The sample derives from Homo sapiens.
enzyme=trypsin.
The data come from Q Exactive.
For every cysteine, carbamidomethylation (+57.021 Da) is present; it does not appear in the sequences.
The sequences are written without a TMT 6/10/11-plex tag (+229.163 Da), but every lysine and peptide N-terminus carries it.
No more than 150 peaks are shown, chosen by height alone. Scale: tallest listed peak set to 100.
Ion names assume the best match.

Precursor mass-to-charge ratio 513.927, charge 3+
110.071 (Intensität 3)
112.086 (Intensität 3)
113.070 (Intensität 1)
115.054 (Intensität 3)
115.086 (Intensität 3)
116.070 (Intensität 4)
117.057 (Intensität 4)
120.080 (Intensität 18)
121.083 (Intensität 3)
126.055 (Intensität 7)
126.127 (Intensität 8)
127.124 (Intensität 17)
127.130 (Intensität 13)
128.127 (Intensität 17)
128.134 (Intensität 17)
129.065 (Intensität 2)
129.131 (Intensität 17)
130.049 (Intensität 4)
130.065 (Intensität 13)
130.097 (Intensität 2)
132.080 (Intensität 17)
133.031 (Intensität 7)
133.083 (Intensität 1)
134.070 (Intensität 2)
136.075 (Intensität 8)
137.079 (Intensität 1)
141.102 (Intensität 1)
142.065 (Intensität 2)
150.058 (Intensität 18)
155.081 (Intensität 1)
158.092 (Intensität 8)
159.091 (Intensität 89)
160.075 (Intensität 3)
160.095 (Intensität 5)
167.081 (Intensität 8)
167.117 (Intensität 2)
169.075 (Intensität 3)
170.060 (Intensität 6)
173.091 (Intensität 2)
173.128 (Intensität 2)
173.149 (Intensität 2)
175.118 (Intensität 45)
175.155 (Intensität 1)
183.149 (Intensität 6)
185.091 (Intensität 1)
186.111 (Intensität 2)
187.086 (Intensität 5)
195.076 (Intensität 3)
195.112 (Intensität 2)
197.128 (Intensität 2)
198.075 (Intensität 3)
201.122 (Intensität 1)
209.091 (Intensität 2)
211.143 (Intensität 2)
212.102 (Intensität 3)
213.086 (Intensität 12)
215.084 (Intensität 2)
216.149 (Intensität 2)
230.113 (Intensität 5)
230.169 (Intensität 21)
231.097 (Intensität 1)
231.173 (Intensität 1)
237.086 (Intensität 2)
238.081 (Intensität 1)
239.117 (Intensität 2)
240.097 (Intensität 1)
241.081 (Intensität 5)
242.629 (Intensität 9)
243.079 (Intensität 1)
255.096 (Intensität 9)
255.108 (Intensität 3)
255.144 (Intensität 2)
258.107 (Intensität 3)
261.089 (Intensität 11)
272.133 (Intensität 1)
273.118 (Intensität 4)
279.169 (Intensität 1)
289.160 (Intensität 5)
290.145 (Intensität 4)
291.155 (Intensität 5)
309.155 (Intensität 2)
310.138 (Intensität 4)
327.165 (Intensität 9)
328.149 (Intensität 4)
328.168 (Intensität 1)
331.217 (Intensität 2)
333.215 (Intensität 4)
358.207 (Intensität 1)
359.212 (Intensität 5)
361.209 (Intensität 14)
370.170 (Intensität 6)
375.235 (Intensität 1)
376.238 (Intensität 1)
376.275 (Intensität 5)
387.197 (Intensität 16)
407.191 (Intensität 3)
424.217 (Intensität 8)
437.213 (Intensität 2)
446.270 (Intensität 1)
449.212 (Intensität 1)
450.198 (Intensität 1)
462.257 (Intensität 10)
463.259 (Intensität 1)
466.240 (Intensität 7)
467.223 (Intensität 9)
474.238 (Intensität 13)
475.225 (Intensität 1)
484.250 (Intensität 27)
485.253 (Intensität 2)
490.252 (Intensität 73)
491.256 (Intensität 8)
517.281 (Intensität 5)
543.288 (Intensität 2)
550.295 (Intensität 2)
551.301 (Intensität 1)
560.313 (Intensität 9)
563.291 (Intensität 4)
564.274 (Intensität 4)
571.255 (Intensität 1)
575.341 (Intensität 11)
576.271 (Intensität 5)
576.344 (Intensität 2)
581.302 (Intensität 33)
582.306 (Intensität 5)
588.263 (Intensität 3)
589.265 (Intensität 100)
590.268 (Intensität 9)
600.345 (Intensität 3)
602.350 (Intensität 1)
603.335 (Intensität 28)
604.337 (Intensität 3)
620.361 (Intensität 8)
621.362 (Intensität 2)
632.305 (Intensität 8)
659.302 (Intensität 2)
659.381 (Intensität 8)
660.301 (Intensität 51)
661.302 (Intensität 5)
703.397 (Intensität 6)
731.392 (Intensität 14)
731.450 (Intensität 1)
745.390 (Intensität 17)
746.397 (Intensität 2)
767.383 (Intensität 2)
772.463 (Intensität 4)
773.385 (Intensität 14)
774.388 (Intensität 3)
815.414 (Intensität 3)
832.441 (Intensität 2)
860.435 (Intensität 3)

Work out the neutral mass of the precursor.
(m/z − 1.00728) × 3 = 1538.759 Da.

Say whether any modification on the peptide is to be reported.
No, there is none to report.

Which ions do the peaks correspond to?
112.09 -> immonium R-17, 126.13 -> reporter, 127.12 -> reporter, 127.13 -> reporter, 128.13 -> reporter, 128.13 -> reporter, 129.13 -> reporter, 158.09 -> y(1)-17, 159.09 -> immonium W, 160.10 -> immonium W M+1, 167.12 -> int. PP-28, 175.12 -> y(1), 185.09 -> int. PD-28, 195.11 -> int. PP, 213.09 -> int. PD, 230.17 -> tag ion, 231.17 -> tag ion M+1, 242.63 -> y(4)^2+, 272.13 -> y(2)-18, 273.12 -> y(2)-17, 290.15 -> y(2), 291.16 -> y(5)^2+, 310.14 -> int. PPD, 331.22 -> a(1), 359.21 -> b(1), 370.17 -> y(3)-17, 387.20 -> y(3), 407.19 -> int. PPPD, 466.24 -> y(4)-18, 467.22 -> y(4)-17, 474.24 -> b(2), 484.25 -> y(4), 485.25 -> y(4) M+1, 563.29 -> y(5)-18, 564.27 -> y(5)-17, 571.26 -> b(3)-18, 581.30 -> y(5), 582.31 -> y(5) M+1, 589.27 -> b(3), 590.27 -> b(3) M+1, 632.31 -> a(4), 660.30 -> b(4), 661.30 -> b(4) M+1, 745.39 -> a(5), 746.40 -> a(5) M+1, 767.38 -> y(6), 773.39 -> b(5), 774.39 -> b(5) M+1

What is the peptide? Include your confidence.
EDDALWPPPDR
Confidence in the match: 0.99

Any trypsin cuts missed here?
No missed cleavages.